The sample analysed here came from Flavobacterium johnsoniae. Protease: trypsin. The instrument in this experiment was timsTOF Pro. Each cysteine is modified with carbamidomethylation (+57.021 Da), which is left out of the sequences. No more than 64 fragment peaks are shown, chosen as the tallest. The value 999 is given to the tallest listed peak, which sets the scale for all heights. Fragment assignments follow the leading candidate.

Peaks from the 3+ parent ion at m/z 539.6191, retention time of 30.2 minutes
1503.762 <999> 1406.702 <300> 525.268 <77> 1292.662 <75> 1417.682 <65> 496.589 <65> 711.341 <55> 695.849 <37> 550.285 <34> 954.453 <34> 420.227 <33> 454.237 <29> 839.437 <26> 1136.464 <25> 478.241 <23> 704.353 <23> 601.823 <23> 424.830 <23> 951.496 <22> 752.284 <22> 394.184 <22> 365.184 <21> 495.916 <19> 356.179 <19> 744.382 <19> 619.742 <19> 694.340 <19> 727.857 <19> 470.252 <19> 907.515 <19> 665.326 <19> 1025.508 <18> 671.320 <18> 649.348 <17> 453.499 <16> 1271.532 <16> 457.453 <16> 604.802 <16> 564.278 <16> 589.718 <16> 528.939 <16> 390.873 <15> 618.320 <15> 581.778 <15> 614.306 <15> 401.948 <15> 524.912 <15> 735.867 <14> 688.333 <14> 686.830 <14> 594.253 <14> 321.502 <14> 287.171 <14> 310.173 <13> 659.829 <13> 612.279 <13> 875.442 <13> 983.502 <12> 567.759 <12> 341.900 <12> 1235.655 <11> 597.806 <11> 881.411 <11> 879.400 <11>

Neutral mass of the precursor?
Evaluating 3 × (m/z − 1.00728) gives 1615.835 Da.

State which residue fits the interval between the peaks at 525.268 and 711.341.
The gap equals 186.073 and corresponds to tryptophan (W), which has a residue mass of 186.079.

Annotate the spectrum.
y2 (310.173); y4 (525.268); y5 (711.341); y5²⁺ (356.179); y6 (839.437); y6²⁺ (420.227); y7 (954.453); y8 (1025.508); y10 (1235.655); y10²⁺ (618.320); y11 (1292.662); y12 (1406.702); y13 (1503.762); b13²⁺ (735.867); b4-NH3 (365.184)

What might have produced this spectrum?
IPNGPIADKWTNYK (99%)

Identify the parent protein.
succinate dehydrogenase (sdhA, A0A1J7BXZ7), residues 7 to 20; number of other genes with the same peptide: 1.